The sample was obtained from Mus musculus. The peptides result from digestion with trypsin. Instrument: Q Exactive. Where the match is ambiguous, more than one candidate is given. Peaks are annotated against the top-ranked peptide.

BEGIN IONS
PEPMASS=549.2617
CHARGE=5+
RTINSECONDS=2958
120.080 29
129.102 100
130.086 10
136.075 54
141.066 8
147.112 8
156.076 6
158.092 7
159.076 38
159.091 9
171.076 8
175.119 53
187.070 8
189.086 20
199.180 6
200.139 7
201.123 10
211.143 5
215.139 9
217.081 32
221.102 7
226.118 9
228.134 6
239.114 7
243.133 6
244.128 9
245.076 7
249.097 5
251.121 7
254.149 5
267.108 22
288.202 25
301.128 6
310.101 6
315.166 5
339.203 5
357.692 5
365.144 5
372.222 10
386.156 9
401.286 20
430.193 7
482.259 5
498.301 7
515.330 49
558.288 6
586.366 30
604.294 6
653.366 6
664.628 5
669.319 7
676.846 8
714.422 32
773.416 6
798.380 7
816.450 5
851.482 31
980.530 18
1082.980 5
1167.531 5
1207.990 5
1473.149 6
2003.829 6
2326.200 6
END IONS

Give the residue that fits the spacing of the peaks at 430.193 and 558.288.
The difference is 128.095, which corresponds to lysine (K), residue mass 128.095.

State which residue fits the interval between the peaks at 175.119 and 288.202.
Observed difference: 113.083. Matching residue: leucine or isoleucine (L/I). Residue mass: 113.084.

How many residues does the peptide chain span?
Residues: 23.

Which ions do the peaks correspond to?
y1 +R = 175.119, y2 +L = 288.202, y3 +L = 401.286, y4 +N = 515.330, y5 +A = 586.366, y6 +Q = 714.422, y7 +H = 851.482, y8 +E = 980.530, y13++ = 798.380, b2 +DA = 187.070, b3 +K = 315.166, b4 +D = 430.193, b5 +K = 558.288, y1-NH3 = 158.092, y4-NH3 = 498.301, b6-H2O = 653.366, a2 = 159.076, int(ES-CO) = 189.086, int(AK) = 200.139, int(LE-CO) = 215.139, int(ES) = 217.081, int(NL) = 228.134, int(HE-CO) = 239.114, int(LE) = 243.133, int(KD) = 244.128, int(ED) = 245.076, int(HE-H2O) = 249.097, int(HE) = 267.108, int(YH) = 301.128, int(KDK) = 372.222, immonium Y = 136.075

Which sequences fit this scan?
DAKDKLESEMEDAYHEHQANLLR
ID confidence: 0.99